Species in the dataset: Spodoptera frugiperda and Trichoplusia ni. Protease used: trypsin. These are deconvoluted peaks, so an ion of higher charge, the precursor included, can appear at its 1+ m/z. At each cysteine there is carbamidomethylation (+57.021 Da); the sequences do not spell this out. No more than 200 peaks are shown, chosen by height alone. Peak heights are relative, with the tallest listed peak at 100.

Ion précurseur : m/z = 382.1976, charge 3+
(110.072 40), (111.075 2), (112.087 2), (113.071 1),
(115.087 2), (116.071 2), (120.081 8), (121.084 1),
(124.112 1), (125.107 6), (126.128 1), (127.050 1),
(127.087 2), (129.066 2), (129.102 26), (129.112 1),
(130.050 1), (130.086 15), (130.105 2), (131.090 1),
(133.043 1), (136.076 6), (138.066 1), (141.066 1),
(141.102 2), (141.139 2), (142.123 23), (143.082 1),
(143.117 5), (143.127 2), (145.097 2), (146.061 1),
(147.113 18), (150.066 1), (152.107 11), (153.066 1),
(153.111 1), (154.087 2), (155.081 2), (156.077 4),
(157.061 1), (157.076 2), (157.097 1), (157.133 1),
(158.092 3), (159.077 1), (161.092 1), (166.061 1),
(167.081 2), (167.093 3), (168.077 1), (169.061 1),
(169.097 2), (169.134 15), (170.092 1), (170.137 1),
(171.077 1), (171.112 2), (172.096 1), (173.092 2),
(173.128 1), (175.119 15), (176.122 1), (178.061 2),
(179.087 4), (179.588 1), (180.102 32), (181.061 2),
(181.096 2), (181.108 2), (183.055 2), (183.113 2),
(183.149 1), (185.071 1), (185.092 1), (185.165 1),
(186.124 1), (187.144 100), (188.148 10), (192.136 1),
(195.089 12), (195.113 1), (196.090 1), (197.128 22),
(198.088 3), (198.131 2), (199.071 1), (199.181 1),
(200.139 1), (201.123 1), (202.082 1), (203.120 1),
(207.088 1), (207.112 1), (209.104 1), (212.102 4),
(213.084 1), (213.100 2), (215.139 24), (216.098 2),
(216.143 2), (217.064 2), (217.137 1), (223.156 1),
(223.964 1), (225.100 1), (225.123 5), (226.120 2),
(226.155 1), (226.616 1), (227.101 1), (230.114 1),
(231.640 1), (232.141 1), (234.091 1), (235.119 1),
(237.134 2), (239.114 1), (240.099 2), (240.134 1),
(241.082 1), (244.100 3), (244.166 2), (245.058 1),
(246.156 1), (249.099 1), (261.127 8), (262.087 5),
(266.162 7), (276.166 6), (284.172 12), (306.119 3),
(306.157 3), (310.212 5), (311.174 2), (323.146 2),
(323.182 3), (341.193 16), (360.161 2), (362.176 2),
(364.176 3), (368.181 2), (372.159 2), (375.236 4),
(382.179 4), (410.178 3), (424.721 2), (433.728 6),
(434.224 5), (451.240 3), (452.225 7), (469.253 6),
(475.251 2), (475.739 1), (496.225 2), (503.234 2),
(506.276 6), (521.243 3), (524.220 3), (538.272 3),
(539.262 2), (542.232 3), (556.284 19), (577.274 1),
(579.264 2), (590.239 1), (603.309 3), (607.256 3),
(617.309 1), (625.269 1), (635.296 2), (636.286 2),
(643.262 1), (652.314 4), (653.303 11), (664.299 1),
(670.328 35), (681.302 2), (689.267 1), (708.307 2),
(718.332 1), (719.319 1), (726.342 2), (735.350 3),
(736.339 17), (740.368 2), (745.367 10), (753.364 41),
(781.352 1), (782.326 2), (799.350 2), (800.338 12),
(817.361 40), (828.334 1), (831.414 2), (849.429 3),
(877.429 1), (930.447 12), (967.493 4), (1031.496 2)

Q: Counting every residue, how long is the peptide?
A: The peptide has 10 residues.

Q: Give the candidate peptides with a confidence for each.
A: LTLM(+15.99)NSQGHK
Chance of being right: 99%

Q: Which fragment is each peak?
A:
y1 +K: 147.113
y2 +H: 284.172
y3 +G: 341.193
y4 +Q: 469.253
y5 +S: 556.284
y6 +N: 670.328
y7 +M(+15.99): 817.361
y8 +L: 930.447
y9 +T: 1031.496
b2 +LT: 215.139
y1-H2O: 129.102
y1-NH3: 130.086
y2-H2O: 266.162
y3-H2O: 323.182
y4-H2O: 451.240
y4-NH3: 452.225
y4-NH3^2+: 226.616
y5-H2O: 538.272
y5-NH3: 539.262
y6-H2O: 652.314
y6-NH3: 653.303
y7-CH4SO: 753.364
y7-H2O: 799.350
y7-NH3: 800.338
y9-CH4SO: 967.493
b2-H2O: 197.128
b3-H2O: 310.212
a2: 187.144
internal GH-CO: 167.093
internal GH: 195.089
internal SQ-H2O: 198.088
internal NS: 202.082
internal SQ: 216.098
internal M(+15.99)N-CO: 234.091
internal LM(+15.99): 261.127
internal M(+15.99)N: 262.087
internal QGH: 323.146
internal TLM(+15.99): 362.176
internal SQGH: 410.178
H immonium: 110.072
H immonium M+1: 111.075
y1-NH3 M+1: 131.090
a2 M+1: 188.148
internal GH M+1: 196.090
b2-H2O M+1: 198.131
b2 M+1: 216.143

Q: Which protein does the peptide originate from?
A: Glucosidase II subunit alpha (L8B8V1, Spodoptera frugiperda), residues 132 to 141 (shared; other genes: 2).

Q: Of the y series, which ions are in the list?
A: y1, y2, y3, y4, y5, y6, y7, y8 and y9.

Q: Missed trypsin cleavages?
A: No.

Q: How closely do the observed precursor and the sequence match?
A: Theory gives m/z 382.1975; the error is then +0.3 ppm.